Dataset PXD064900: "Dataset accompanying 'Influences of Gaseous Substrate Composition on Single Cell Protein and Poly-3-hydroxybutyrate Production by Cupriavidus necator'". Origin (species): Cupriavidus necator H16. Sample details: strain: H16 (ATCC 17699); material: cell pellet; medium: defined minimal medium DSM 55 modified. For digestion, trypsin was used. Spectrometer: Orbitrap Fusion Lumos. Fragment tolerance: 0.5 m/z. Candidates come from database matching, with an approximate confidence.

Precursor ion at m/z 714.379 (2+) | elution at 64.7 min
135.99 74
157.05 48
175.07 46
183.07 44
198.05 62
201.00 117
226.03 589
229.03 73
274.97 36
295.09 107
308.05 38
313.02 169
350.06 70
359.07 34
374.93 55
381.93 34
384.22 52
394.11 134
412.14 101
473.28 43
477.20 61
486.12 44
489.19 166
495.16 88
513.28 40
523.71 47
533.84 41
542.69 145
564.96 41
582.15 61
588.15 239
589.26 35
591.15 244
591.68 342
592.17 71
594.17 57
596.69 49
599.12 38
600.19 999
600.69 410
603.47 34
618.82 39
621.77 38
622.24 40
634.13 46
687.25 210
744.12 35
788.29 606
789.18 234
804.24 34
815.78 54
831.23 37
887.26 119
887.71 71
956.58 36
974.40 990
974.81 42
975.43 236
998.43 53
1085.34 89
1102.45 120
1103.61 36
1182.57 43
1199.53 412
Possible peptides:
- EVPQSVTVVNAER (confidence 0.99)
Elemental formula: C60H102N18O22; Calculated monoisotopic mass: 1426.7416 Da; Protein: Outer membrane receptor, TonB dependent (fhuE, Q0K0L0); Position in protein: 103-115; Observed mass: 1426.743 Da; Residues the ladder does not order: E1-V2, A11-E12
Fragment ions:
mz,ion
157.05,y1-H2O
175.07,y1
201.00,a2
229.03,b2
308.05,b3-H2O
374.93,y3
489.19,y4
513.28,a5
542.69,y10-H2O^2
588.15,y5
589.26,y5 isotope
591.15,y11-H2O^2
600.19,y11^2
622.24,b6-H2O
687.25,y6
788.29,y7
789.18,y7 isotope
887.26,y8
974.40,y9
1085.34,y10-NH3
1102.45,y10
1103.61,y10 isotope
1182.57,y11-NH3
1199.53,y11